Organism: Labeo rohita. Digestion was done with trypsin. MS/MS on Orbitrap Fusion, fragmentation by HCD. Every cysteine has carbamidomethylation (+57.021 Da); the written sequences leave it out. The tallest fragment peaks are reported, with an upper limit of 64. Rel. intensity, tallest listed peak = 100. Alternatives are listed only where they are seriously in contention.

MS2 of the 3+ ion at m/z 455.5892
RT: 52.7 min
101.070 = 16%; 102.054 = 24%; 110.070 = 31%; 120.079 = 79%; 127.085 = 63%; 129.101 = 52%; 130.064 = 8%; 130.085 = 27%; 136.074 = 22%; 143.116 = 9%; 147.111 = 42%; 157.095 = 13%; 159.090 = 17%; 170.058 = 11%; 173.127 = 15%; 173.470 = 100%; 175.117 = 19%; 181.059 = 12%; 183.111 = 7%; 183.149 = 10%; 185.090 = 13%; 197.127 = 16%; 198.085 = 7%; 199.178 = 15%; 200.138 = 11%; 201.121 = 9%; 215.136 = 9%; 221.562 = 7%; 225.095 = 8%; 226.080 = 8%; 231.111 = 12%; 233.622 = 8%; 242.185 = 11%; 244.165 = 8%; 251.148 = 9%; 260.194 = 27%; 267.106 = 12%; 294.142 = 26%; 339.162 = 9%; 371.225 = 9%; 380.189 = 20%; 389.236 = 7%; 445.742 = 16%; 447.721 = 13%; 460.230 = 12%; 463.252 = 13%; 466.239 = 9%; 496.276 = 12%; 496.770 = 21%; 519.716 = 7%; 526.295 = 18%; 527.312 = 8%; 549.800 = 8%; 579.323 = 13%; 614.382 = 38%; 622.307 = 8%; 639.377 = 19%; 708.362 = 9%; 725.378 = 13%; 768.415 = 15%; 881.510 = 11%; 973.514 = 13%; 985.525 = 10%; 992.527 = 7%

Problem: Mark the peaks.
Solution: {"147.111": "y1 +K", "260.194": "y2 +L", "389.236": "y3 +E", "526.295": "y4 +H", "639.377": "y5 +L", "768.415": "y6 +E", "129.101": "y1-H2O", "130.085": "y1-NH3", "242.185": "y2-H2O", "371.225": "y3-H2O", "992.527": "y8-NH3", "496.276": "y8-H2O 2+", "496.770": "y8-NH3 2+", "225.095": "b2-H2O", "226.080": "b2-NH3", "339.162": "b3-NH3", "466.239": "b4-H2O", "579.323": "b5-H2O", "708.362": "b6-H2O", "101.070": "a1", "380.189": "internal-ELH", "102.054": "immonium E", "110.070": "immonium H"}

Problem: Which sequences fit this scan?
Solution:
1) QNIQLELHELK (prob. 0.99)